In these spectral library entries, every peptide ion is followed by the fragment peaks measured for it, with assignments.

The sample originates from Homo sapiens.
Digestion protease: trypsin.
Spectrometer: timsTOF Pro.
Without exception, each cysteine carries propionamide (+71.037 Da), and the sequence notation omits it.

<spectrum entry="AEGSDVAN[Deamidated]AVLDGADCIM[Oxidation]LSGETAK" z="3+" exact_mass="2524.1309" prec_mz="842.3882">
<mz_array>260.144 319.197 371.179 414.202 431.190 448.257 454.174 458.213 474.253 483.253 508.737 514.753 516.256 559.240 565.769 570.273 570.778 592.294 595.307 617.257 628.288 630.274 636.795 691.818 692.802 697.801 700.840 705.366 709.823 714.345 715.329 728.296 740.237 747.761 749.336 771.345 783.212 784.845 796.873 816.338 837.369 846.907 852.414 853.410 854.435 858.372 861.405 897.389 907.348 910.888 911.391 915.410 929.388 937.490 946.962 965.508 966.492 984.954 1164.417 1200.517 1254.565 1271.551 1317.518 1386.609</mz_array>
<intensity_array>16 16 18 14 16 17 14 18 18 22 20 20 16 67 16 18 35 100 40 15 13 25 22 33 13 13 15 59 18 23 13 15 15 21 34 13 14 18 14 50 21 23 62 65 14 14 15 16 26 13 16 14 14 22 13 25 22 23 14 14 18 13 22 22</intensity_array>
<ann>"" "y3" "" "" "" "" "" "" "y9-18^2+" "y9^2+" "" "" "" "b6" "" "y10^2+" "" "y6" "" "" "" "b7" "" "y13^2+" "" "" "" "y7" "" "" "" "" "" "" "y14^2+" "" "" "" "y15-18^2+" "b9" "" "y16-17^2+" "y8" "y8 isotope" "" "" "" "b10-18" "" "" "" "b10" "" "" "" "y9" "" "" "" "b13" "y11" "b14" "" "b15"</ann>
</spectrum>
Confidence: 0.95

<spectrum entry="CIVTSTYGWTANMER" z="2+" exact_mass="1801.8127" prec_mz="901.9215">
<mz_array>260.144 288.139 304.184 345.129 356.121 359.210 387.207 418.244 435.203 454.173 461.273 470.244 488.256 489.252 538.180 549.250 550.251 557.273 567.256 602.353 604.310 620.284 630.341 640.311 658.326 678.287 685.249 708.819 717.393 717.841 718.237 721.330 749.338 750.318 765.292 781.382 797.348 821.393 823.382 839.390 841.958 857.950 878.902 880.357 885.404 892.906 894.910 896.491 903.906 907.412 946.447 964.426 1017.501 1103.491 1127.489 1128.493 1132.540 1223.490 1228.538 1315.571 1416.617 1448.663 1515.690 1517.687</mz_array>
<intensity_array>87 57 10 15 16 14 63 15 24 30 13 22 44 10 23 12 19 12 15 38 18 31 11 19 21 12 30 11 27 12 11 100 16 13 12 11 17 13 15 10 29 17 19 11 11 21 12 22 74 35 18 98 14 11 41 58 18 14 53 50 55 14 33 25</intensity_array>
<ann>"a2" "b2" "" "" "" "a3" "b3" "" "y3" "" "" "b4-18" "b4" "" "" "y4" "" "b5-18" "" "" "" "y5" "" "" "b6-18" "" "" "y12^2+" "" "" "" "y6" "y13-18^2+" "" "" "" "" "b7-18" "" "b7" "" "" "" "" "" "precursor-18^2+" "" "" "" "y7" "" "y8" "" "" "y9" "" "" "" "y10" "y11" "y12" "" "y13" ""</ann>
</spectrum>
Confidence: 0.99

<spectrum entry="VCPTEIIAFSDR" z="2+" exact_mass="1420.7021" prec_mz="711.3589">
<mz_array>211.113 246.129 274.123 316.188 320.120 328.151 338.135 341.226 346.186 355.162 368.914 378.182 426.204 441.230 445.247 502.196 524.249 533.282 538.260 554.842 565.796 574.805 595.284 596.295 598.841 599.324 601.263 603.312 615.817 653.371 653.864 661.829 662.323 687.344 689.354 690.412 702.390 702.824 708.369 721.893 750.381 821.452 864.421 884.468 886.547 928.525 950.487 970.502 983.514 995.464 996.459 998.572 1011.518 1011.621 1051.541 1066.496 1082.592 1083.584 1108.661 1148.595 1195.538 1195.671 1196.671 1207.551</mz_array>
<intensity_array>7 11 20 6 8 17 6 17 7 28 8 6 19 15 10 6 21 8 11 95 7 42 44 8 9 10 7 24 6 7 15 16 19 10 6 8 25 7 40 13 33 32 42 9 7 8 9 21 71 27 27 10 10 30 9 50 36 42 17 100 45 38 38 9</intensity_array>
<ann>"" "a2" "b2" "" "" "internal PTE" "" "" "" "" "" "" "" "" "" "internal CPTE" "y4" "" "" "" "y10-18^2+" "y10^2+" "y5" "" "" "" "b5" "" "" "" "" "y11^2+" "" "" "" "" "" "" "y6" "" "" "y7" "" "" "" "" "y8" "" "" "" "" "" "" "" "y9" "" "" "" "" "y10" "" "" "" ""</ann>
</spectrum>
Confidence: 0.99